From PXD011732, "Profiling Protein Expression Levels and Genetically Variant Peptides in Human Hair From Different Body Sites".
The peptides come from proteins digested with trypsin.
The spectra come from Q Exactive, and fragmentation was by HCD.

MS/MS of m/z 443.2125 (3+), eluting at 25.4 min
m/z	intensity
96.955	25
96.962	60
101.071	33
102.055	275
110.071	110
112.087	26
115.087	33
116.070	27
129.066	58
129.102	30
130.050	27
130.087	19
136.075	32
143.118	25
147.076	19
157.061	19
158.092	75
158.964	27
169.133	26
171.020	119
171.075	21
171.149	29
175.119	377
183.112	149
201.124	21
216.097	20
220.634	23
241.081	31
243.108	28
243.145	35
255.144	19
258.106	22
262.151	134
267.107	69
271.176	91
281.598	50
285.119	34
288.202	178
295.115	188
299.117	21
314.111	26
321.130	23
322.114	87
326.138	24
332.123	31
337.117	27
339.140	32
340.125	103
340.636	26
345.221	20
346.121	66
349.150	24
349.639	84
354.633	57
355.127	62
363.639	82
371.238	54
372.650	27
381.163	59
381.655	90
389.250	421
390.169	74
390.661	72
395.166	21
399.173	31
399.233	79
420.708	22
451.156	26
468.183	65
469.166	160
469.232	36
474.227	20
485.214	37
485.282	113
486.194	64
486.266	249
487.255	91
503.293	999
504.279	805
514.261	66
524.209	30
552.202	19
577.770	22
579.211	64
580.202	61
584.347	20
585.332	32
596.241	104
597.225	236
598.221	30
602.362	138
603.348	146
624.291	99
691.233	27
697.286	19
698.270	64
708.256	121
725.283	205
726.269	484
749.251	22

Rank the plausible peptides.
SNHEEEVNTLR
Est. probability: 0.99

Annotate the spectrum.
y1 +R (175.119), y2 +L (288.202), y3 +T (389.250), y4 +N (503.293), y5 +V (602.362), b3 +SNH (339.140), b4 +E (468.183), b5 +E (597.225), b5^2 (299.117), b6 +E (726.269), b6^2 (363.639), y1-NH3 (158.092), y2-NH3 (271.176), y3-H2O (371.238), y4-H2O (485.282), y4-NH3 (486.266), y4-H2O^2 (243.145), y5-H2O (584.347), y5-NH3 (585.332), b3-H2O (321.130), b3-NH3 (322.114), b4-NH3 (451.156), b5-H2O (579.211), b5-NH3 (580.202), b6-H2O (708.256), b6-H2O^2 (354.633), b6-NH3^2 (355.127), a6 (698.270), internal NT (216.097), internal HE (267.107), immonium E (102.055), immonium H (110.071), immonium R-NH3 (112.087)